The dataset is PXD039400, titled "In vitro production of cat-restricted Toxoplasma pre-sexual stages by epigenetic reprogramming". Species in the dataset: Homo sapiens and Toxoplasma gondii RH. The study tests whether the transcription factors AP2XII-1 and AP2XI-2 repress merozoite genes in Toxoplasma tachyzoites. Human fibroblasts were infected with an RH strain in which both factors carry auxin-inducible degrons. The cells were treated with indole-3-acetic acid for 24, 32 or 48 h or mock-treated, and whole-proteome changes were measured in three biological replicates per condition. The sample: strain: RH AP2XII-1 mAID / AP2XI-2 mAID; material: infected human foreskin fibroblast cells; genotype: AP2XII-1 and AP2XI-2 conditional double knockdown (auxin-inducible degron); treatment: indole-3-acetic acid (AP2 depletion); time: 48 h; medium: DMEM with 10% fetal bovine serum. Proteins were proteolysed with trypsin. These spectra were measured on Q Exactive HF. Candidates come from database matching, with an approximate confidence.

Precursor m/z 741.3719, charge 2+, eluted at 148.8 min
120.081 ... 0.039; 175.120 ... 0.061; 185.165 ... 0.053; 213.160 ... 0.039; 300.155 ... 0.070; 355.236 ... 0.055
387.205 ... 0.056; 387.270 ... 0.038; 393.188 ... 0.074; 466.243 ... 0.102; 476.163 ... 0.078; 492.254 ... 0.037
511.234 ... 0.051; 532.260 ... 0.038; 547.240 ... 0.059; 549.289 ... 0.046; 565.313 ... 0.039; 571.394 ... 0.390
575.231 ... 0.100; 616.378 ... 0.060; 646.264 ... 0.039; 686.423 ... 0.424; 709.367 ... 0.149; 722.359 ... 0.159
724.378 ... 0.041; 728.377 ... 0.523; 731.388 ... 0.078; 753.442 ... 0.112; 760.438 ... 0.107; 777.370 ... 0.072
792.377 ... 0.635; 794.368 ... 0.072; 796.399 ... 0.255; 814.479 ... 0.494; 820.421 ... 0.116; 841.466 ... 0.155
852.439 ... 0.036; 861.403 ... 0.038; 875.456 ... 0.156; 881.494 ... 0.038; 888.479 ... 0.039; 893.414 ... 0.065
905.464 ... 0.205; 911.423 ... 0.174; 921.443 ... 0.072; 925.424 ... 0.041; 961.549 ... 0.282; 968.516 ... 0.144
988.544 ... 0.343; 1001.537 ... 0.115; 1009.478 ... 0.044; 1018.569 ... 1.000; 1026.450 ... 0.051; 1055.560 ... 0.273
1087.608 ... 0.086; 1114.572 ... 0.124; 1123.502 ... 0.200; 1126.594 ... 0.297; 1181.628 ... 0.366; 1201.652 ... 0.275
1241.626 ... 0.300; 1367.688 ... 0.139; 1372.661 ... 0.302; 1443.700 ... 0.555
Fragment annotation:
y7: 792.377
y8 +L: 905.464
y7-CH4SO: 728.377
y8-CH4SO: 841.466
y10-CH4SO: 1114.572
precursor-CH4SO++: 709.367
immonium F: 120.081
What it could be:
1) FGVC(+57.02)LLPC(+57.02)M(+15.99)AVAK, tentative
Measured neutral mass: 1480.729 Da